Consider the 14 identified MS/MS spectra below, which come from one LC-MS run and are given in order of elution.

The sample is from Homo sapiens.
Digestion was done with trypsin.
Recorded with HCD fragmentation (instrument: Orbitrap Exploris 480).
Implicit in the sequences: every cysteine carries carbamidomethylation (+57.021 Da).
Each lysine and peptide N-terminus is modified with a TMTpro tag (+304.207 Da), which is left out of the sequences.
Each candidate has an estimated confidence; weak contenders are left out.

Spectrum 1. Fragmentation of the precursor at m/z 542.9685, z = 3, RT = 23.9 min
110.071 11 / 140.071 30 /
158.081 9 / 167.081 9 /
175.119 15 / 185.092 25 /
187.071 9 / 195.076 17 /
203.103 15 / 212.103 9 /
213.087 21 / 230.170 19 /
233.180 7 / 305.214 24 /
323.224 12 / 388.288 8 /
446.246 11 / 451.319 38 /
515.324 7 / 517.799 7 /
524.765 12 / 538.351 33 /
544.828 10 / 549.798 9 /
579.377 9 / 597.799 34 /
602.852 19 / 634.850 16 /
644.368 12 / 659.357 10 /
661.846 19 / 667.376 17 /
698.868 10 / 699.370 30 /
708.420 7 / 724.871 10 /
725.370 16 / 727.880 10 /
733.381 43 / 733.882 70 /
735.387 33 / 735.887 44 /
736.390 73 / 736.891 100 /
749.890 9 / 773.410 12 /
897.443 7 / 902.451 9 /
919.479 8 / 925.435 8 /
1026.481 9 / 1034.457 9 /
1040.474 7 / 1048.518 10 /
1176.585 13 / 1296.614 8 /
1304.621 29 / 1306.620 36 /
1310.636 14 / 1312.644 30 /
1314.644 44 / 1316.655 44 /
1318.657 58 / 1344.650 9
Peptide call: AREEEEQK
Confidence: high
Ion assignments: tag ion at 305.214, y1 at 451.319, b2-NH3 at 515.324, b6++ at 524.765, y2 at 579.377, b3-NH3 at 644.368, y3 at 708.420, b4-NH3 at 773.410, b5-NH3 at 902.451, b5 at 919.479, b6 at 1048.518, b7 at 1176.585

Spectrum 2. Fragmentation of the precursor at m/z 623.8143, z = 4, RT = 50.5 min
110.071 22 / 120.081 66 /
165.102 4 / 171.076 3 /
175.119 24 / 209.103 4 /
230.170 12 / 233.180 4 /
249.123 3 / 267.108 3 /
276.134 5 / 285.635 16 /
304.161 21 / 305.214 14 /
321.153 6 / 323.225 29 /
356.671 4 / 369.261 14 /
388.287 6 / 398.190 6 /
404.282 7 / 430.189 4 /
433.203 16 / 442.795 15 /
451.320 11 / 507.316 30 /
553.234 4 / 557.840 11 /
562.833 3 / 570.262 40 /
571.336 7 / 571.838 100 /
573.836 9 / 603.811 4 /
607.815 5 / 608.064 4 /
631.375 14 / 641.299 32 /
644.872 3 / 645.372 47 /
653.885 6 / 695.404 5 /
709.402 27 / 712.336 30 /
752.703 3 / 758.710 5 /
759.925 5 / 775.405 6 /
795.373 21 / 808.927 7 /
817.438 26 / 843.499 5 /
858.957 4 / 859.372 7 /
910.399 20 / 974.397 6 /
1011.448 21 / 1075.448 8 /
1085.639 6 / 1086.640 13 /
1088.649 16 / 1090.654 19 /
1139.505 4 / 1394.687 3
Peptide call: KFEEFQTDM(+15.99)AAHEER
Confidence: very high
Ion assignments: Imm-H at 110.071, Imm-F at 120.081, y1 at 175.119, AH internal at 209.103, HE internal at 267.108, FQ internal at 276.134, y4++ at 285.635, y2 at 304.161, tag ion at 305.214, y5++ at 321.153, y6++ at 356.671, b1++ at 369.261, y7-CH4SO++ at 398.190, y7++ at 430.189, y3 at 433.203, b2++ at 442.795, b3++ at 507.316, y4-NH3 at 553.234, b4-H2O++ at 562.833, y4 at 570.262, b4++ at 571.838, p-CH4SO++++ at 607.815, p-CH4SO++++ M+1 at 608.064, y5 at 641.299, b5++ at 645.372, b6++ at 709.402, y6 at 712.336, b7++ at 759.925, y7-CH4SO at 795.373, b8-NH3++ at 808.927, b8++ at 817.438, y7 at 859.372, y8-CH4SO at 910.399, y8 at 974.397, y9-CH4SO at 1011.448, y9 at 1075.448, y10-CH4SO at 1139.505

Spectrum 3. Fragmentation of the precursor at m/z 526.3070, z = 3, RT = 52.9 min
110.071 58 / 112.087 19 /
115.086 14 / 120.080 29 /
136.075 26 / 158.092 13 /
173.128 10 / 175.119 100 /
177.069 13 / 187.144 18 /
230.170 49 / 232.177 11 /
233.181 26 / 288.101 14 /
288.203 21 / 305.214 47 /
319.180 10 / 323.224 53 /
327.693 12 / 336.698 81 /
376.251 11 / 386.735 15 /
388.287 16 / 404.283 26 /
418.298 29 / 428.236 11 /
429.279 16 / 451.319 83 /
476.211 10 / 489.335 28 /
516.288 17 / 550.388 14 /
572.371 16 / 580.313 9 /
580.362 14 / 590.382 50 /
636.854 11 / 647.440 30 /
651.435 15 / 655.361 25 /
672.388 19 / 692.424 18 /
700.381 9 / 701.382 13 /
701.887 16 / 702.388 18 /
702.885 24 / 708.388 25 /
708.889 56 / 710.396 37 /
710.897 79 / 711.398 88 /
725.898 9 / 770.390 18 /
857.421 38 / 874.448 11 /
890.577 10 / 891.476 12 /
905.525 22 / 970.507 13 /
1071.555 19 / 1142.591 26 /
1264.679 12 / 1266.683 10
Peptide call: LATLSDQVNRR
Confidence: very high
Ion assignments: Imm-R-NH3 at 112.087, y1-NH3 at 158.092, y1 at 175.119, tag ion at 305.214, y5++ at 336.698, b1 at 418.298, y3-NH3 at 428.236, b2 at 489.335, b3-H2O at 572.371, y10++ at 580.313, b3 at 590.382, y5-NH3 at 655.361, y5 at 672.388, y6-NH3 at 770.390, y7-NH3 at 857.421, y7 at 874.448, b6 at 905.525, y8-NH3 at 970.507, y9-NH3 at 1071.555, y10-NH3 at 1142.591

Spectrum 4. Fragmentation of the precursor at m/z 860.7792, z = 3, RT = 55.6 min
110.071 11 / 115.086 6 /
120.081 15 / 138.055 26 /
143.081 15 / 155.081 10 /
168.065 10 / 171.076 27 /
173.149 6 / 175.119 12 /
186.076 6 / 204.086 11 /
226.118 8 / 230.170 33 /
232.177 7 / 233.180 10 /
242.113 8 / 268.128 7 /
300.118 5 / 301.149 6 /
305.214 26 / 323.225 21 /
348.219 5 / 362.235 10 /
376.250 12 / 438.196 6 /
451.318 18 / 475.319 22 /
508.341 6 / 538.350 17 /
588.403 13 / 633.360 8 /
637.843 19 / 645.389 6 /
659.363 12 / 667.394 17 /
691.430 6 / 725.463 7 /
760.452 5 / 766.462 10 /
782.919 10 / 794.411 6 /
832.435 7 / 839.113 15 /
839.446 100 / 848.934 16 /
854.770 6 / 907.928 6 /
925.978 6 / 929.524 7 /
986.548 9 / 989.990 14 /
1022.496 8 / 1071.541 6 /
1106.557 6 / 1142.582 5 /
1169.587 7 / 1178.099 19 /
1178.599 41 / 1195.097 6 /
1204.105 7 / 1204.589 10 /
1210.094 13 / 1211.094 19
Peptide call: AVIHYRDDETM(+15.99)YVESK
Confidence: very high
Ion assignments: Imm-H at 110.071, tag ion at 305.214, b1 at 376.250, y1 at 451.318, b2 at 475.319, y2 at 538.350, b3 at 588.403, b8++ at 637.843, y3 at 667.394, b4 at 725.463, y4 at 766.462, p-CH4SO+++ at 839.446, p-H2O+++ at 854.770, b12++ at 907.928, y5 at 929.524

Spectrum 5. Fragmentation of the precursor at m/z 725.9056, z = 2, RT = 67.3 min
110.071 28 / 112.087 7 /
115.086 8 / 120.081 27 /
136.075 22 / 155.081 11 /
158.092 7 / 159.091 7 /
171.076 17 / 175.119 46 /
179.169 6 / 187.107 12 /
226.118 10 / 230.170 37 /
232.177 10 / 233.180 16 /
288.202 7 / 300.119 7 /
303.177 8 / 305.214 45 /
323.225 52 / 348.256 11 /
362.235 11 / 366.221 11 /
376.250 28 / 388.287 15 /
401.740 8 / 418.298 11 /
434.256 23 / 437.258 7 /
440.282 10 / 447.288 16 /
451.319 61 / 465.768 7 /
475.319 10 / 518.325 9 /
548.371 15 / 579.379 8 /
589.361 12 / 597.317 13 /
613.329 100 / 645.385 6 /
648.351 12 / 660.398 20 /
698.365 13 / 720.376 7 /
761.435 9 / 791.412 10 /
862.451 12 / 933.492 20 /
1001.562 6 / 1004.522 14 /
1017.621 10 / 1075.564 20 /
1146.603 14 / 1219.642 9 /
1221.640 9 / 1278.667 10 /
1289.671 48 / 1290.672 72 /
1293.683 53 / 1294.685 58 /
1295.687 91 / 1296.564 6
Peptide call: AAAAAAAAGAFAGR
Confidence: very high
Ion assignments: Imm-R-NH3 at 112.087, Imm-F at 120.081, y1-NH3 at 158.092, y1 at 175.119, y3 at 303.177, tag ion at 305.214, a1 at 348.256, b1 at 376.250, b2 at 447.288, b3 at 518.325, b4 at 589.361, b5 at 660.398, y8 at 720.376, y9 at 791.412, y10 at 862.451, y11 at 933.492, b10 at 1001.562, y12 at 1004.522, y13 at 1075.564

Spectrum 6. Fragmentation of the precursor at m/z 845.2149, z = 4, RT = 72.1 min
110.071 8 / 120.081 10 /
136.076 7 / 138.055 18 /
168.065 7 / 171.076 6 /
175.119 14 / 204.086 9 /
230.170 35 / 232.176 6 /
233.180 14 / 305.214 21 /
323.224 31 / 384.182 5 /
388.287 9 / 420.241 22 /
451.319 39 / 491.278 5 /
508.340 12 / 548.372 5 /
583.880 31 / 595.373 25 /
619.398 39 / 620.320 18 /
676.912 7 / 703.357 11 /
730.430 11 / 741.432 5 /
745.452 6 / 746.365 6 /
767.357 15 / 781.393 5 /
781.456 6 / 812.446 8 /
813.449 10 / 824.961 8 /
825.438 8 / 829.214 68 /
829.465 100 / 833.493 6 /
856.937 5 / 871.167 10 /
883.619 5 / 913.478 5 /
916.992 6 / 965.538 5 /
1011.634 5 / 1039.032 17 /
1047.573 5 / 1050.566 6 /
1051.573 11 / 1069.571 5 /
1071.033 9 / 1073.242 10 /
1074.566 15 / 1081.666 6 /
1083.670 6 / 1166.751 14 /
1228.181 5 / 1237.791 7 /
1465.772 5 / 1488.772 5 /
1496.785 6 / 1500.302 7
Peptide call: DAEM(+15.99)PATEKDLAEDAPWKK
Confidence: very high
Ion assignments: tag ion at 305.214, b1 at 420.241, y1 at 451.319, b2 at 491.278, y4++ at 583.880, y5++ at 619.398, b3 at 620.320, y6++ at 676.912, b4-CH4SO at 703.357, y7++ at 741.432, b4 at 767.357, y12+++ at 781.456, p-CH4SO++++ at 829.214, p-CH4SO++++ M+1 at 829.465, y9++ at 833.493, b10++ at 856.937, y15+++ at 871.167, y2 at 883.619, b11++ at 913.478, b14++ at 1071.033, y4 at 1166.751, y5 at 1237.791

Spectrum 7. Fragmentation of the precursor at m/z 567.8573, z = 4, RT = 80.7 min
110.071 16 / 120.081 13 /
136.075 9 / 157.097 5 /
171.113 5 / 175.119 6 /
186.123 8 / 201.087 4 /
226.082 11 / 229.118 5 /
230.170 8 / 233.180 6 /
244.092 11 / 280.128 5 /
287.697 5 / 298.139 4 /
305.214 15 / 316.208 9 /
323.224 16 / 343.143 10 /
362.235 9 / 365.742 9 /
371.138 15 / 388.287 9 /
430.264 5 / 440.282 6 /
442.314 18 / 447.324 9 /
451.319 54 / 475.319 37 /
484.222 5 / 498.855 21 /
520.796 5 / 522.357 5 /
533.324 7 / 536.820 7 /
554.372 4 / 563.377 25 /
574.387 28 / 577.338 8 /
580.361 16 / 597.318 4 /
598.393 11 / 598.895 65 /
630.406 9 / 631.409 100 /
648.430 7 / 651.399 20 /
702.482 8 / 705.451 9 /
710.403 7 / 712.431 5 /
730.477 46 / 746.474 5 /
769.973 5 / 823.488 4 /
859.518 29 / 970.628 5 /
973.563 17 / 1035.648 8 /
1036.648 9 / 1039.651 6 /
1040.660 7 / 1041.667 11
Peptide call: GIVGVENVAELKK
Confidence: very high
Ion assignments: VG internal at 157.097, VA internal at 171.113, AE internal at 201.087, EN-H2O internal at 226.082, VE internal at 229.118, EN internal at 244.092, tag ion at 305.214, b1 at 362.235, y2++ at 442.314, a2 at 447.324, y1 at 451.319, b2 at 475.319, y3++ at 498.855, y4-H2O++ at 554.372, y4++ at 563.377, b3 at 574.387, y5++ at 598.895, b4 at 631.409, y6++ at 648.430, a5 at 702.482, y7++ at 705.451, b5 at 730.477, AELK internal at 746.474, y8++ at 769.973, b6 at 859.518, b7 at 973.563

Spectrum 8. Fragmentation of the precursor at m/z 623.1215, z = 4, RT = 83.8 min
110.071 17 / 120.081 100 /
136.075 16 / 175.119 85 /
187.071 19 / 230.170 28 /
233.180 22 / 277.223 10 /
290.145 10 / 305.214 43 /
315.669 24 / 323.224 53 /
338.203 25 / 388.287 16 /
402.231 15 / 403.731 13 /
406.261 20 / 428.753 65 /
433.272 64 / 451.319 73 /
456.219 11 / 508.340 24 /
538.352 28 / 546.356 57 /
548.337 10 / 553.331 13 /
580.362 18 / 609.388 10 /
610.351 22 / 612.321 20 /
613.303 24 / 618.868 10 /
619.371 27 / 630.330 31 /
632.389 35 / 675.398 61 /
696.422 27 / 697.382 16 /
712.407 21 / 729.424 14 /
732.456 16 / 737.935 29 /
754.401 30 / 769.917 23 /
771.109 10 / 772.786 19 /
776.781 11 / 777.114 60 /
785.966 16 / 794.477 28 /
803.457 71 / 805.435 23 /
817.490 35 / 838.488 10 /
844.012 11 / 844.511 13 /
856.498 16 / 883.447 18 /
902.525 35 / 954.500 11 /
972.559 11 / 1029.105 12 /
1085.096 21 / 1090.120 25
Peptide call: QLEQVIAKDLLPSRDR
Confidence: very high
Ion assignments: y1 at 175.119, y2 at 290.145, tag ion at 305.214, y5++ at 315.669, y7++ at 428.753, b1 at 433.272, PSRD internal at 456.219, b2 at 546.356, KD internal at 548.337, y5-H2O at 612.321, y5-NH3 at 613.303, p-NH3++++ at 618.868, AKD internal at 619.371, y5 at 630.330, b3 at 675.398, y10-NH3++ at 729.424, IAKD internal at 732.456, y10++ at 737.935, y11-NH3++ at 785.966, y11++ at 794.477, b4 at 803.457, b9++ at 817.490, y7-H2O at 838.488, y12++ at 844.012, y12++ M+1 at 844.511, y7 at 856.498, b5 at 902.525, y8-NH3 at 954.500, y14++ at 972.559, y15++ at 1029.105

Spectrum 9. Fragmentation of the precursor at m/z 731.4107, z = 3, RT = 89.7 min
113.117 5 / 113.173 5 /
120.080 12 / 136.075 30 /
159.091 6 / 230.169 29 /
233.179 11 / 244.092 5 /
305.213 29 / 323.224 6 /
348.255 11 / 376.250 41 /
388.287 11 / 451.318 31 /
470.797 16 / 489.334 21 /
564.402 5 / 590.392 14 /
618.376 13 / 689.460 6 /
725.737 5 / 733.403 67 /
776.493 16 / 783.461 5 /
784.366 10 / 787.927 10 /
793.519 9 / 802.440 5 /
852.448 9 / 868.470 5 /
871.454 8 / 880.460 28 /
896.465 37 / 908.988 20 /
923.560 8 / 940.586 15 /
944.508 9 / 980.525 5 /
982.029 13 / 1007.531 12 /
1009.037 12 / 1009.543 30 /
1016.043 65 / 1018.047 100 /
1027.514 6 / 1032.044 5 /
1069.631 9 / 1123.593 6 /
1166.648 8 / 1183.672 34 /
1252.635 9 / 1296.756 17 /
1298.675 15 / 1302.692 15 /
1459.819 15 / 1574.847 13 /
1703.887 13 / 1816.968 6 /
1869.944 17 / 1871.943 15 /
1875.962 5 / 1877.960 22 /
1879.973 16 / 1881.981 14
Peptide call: AIEDYINEFSVRK
Confidence: very high
Ion assignments: Imm-F at 120.080, Imm-Y at 136.075, NE internal at 244.092, tag ion at 305.213, a1 at 348.255, b1 at 376.250, y1 at 451.318, y5++ at 470.797, b2 at 489.334, b3 at 618.376, y3-NH3 at 689.460, p-NH3+++ at 725.737, b4 at 733.403, y4-NH3 at 776.493, y10++ at 787.927, y4 at 793.519, y11++ at 852.448, a5 at 868.470, b12++ at 871.454, b5 at 896.465, y12++ at 908.988, y5-NH3 at 923.560, y5 at 940.586, b6 at 1009.543, y6 at 1069.631, b7 at 1123.593, y7-NH3 at 1166.648, y7 at 1183.672, b8 at 1252.635, y8 at 1296.756, y9 at 1459.819, y10 at 1574.847, y11 at 1703.887, y12 at 1816.968

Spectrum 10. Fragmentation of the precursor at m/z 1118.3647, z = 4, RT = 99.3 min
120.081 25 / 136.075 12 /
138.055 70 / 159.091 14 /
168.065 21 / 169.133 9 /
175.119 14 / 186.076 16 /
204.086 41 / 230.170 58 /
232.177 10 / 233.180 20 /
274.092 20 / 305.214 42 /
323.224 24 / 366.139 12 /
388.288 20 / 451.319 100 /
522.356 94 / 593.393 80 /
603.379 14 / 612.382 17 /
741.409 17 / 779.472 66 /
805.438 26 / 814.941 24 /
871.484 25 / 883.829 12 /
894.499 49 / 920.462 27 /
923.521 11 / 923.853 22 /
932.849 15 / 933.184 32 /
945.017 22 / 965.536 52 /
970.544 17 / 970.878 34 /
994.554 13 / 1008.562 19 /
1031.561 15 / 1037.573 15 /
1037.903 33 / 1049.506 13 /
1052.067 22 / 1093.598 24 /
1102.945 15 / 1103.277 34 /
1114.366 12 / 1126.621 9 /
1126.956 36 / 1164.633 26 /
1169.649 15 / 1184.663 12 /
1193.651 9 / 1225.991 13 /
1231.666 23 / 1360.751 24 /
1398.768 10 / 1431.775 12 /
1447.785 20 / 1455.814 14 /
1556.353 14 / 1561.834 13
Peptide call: GQLSDDEKFLFVDKNFINSPVAQADWAAK
Confidence: very high
Ion assignments: Imm-F at 120.081, Imm-W at 159.091, tag ion at 305.214, y1 at 451.319, y2 at 522.356, y3 at 593.393, b3 at 603.379, b8++ at 741.409, y4 at 779.472, b5 at 805.438, b9++ at 814.941, b10++ at 871.484, b15+++ at 883.829, y5 at 894.499, b6 at 920.462, b16+++ at 932.849, b16+++ M+1 at 933.184, b11++ at 945.017, y6 at 965.536, b17+++ at 970.544, b17+++ M+1 at 970.878, b12++ at 994.554, b18+++ at 1008.562, b19+++ at 1037.573, b19+++ M+1 at 1037.903, b7 at 1049.506, b13++ at 1052.067, y7 at 1093.598, b21+++ at 1102.945, b21+++ M+1 at 1103.277, b22+++ at 1126.621, y8 at 1164.633, y16++ at 1184.663, y10 at 1360.751, b16++ at 1398.768, y11 at 1447.785, y12 at 1561.834

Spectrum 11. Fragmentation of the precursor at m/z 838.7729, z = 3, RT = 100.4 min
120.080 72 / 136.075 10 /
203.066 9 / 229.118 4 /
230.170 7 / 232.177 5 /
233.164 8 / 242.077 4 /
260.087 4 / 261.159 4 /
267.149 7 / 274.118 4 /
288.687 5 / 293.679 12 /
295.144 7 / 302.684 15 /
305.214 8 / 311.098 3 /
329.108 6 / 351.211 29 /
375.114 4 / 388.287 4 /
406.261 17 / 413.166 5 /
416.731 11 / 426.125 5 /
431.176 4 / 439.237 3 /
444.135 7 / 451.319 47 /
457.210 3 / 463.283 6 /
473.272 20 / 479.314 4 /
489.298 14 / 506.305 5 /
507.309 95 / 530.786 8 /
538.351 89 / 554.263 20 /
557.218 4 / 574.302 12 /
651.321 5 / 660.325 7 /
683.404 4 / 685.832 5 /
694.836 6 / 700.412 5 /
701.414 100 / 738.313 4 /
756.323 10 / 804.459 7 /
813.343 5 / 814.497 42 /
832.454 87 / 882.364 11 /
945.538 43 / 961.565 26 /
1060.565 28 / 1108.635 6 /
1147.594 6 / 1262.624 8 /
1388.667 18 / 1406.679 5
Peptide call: TTPPMLDSDGSFFLYSK
Confidence: very high
Ion assignments: Imm-F at 120.080, Imm-Y at 136.075, DS internal at 203.066, LD internal at 229.118, FL-CO internal at 233.164, SDG-H2O internal at 242.077, SDG internal at 260.087, FL internal at 261.159, FF-CO internal at 267.149, FF internal at 295.144, tag ion at 305.214, y3++ at 351.211, DSDG internal at 375.114, b1 at 406.261, LDSD internal at 431.176, PPML internal at 439.237, y1 at 451.319, PMLD internal at 457.210, a2 at 479.314, b2-H2O at 489.298, b2 at 507.309, y2 at 538.351, PPMLD internal at 554.263, b4-H2O at 683.404, b4 at 701.414, a5 at 804.459, y4 at 814.497, b5 at 832.454, b6 at 945.538, y5 at 961.565, b7 at 1060.565, y6 at 1108.635, b8 at 1147.594, b9 at 1262.624, b11-H2O at 1388.667, b11 at 1406.679

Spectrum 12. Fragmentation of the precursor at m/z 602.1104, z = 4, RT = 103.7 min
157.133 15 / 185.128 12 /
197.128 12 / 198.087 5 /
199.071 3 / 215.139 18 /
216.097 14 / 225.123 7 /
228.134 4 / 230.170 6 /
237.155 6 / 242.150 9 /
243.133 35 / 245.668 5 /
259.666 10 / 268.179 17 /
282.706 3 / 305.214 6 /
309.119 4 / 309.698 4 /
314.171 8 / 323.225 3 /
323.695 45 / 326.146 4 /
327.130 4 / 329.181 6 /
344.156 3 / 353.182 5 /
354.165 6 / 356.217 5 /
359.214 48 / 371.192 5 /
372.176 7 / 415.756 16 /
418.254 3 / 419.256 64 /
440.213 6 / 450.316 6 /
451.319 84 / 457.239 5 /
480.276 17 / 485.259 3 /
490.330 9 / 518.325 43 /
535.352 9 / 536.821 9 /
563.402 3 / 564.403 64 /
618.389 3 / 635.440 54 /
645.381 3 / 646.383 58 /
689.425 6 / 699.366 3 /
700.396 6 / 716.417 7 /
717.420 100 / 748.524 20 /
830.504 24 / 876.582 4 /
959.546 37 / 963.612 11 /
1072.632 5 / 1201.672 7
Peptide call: NVQALEIELQSQLALK
Confidence: very high
Ion assignments: AL-CO internal at 157.133, AL internal at 185.128, QS-H2O internal at 198.087, LE-CO internal at 215.139, QS internal at 216.097, LE-H2O internal at 225.123, VQ internal at 228.134, LQ internal at 242.150, LE internal at 243.133, y2++ at 282.706, tag ion at 305.214, ALE internal at 314.171, QSQ-H2O internal at 326.146, LQS internal at 329.181, QSQ internal at 344.156, ELQ-H2O internal at 353.182, EIE-H2O internal at 354.165, LEI internal at 356.217, ELQ internal at 371.192, EIE internal at 372.176, b1 at 419.256, y1 at 451.319, LQSQ internal at 457.239, LEIE internal at 485.259, a2 at 490.330, b2 at 518.325, y2 at 564.403, a3 at 618.389, y3 at 635.440, b3 at 646.383, a4 at 689.425, b4-NH3 at 700.396, b4 at 717.420, y4 at 748.524, b5 at 830.504, y5 at 876.582, b6 at 959.546, y6 at 963.612, b7 at 1072.632, b8 at 1201.672

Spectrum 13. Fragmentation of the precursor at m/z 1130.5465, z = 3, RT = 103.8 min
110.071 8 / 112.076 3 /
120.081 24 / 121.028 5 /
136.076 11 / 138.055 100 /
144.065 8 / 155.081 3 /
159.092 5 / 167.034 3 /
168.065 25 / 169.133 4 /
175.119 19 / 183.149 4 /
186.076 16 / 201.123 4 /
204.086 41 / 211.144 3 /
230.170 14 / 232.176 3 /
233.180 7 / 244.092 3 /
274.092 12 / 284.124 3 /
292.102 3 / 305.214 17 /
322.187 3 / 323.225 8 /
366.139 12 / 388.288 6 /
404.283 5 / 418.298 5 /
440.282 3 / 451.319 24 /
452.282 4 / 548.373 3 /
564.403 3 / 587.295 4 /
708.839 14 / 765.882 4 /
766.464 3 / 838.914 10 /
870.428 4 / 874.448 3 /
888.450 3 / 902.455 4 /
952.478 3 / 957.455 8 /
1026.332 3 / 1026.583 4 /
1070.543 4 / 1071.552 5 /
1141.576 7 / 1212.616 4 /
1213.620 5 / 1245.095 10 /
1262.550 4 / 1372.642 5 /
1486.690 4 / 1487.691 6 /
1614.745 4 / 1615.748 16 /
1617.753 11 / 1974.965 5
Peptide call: FSTFDRDQDLFVQNCAALSSGAFWFR
Confidence: very high
Ion assignments: Imm-F at 120.081, Imm-W at 159.092, y1 at 175.119, tag ion at 305.214, y2 at 322.187, b1 at 452.282, b7++ at 587.295, b9++ at 708.839, b11++ at 838.914, y7 at 870.428, b12++ at 888.450, b5 at 902.455, b13++ at 952.478, y8 at 957.455, y9 at 1070.543, y9 M+1 at 1071.552, y10 at 1141.576, y11 at 1212.616, y11 M+1 at 1213.620, y12 at 1372.642, y13 at 1486.690, y13 M+1 at 1487.691, y14 at 1614.745

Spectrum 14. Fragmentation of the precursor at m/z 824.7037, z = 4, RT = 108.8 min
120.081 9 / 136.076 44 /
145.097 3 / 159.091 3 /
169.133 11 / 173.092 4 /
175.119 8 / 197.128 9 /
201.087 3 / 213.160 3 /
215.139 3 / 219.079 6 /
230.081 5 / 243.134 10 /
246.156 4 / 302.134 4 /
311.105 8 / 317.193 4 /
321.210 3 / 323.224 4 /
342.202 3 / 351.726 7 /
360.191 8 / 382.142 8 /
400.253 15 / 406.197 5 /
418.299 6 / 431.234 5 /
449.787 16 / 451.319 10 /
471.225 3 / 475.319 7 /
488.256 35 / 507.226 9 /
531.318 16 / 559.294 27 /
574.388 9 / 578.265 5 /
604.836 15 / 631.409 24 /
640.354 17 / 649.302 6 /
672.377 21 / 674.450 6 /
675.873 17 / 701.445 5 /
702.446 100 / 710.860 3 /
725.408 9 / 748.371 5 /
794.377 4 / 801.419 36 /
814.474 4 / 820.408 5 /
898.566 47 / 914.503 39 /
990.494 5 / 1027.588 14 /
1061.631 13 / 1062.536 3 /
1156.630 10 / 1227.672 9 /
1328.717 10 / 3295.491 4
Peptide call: IGVGAPVYM(+15.99)AAVLEYLTAEILELAGNAAR
Confidence: very high
Ion assignments: Imm-Y at 136.076, TA-CO internal at 145.097, PV-CO internal at 169.133, TA internal at 173.092, y1 at 175.119, PV internal at 197.128, AE internal at 201.087, VL internal at 213.160, LT internal at 215.139, M(+15.99)A internal at 219.079, LE internal at 243.134, y2 at 246.156, TAE internal at 302.134, YM(+15.99) internal at 311.105, y3 at 317.193, VLE internal at 342.202, PVY internal at 360.191, YM(+15.99)A internal at 382.142, LEY internal at 406.197, b1 at 418.299, y4 at 431.234, y5-NH3 at 471.225, b2 at 475.319, y5 at 488.256, PVYM(+15.99) internal at 507.226, y6 at 559.294, b3 at 574.388, PVYM(+15.99)A internal at 578.265, b4 at 631.409, PVYM(+15.99)AA internal at 649.302, y7 at 672.377, a5 at 674.450, b5 at 702.446, y8 at 801.419, b7 at 898.566, y9 at 914.503, y10 at 1027.588, b8 at 1061.631, y11 at 1156.630, y12 at 1227.672, y13 at 1328.717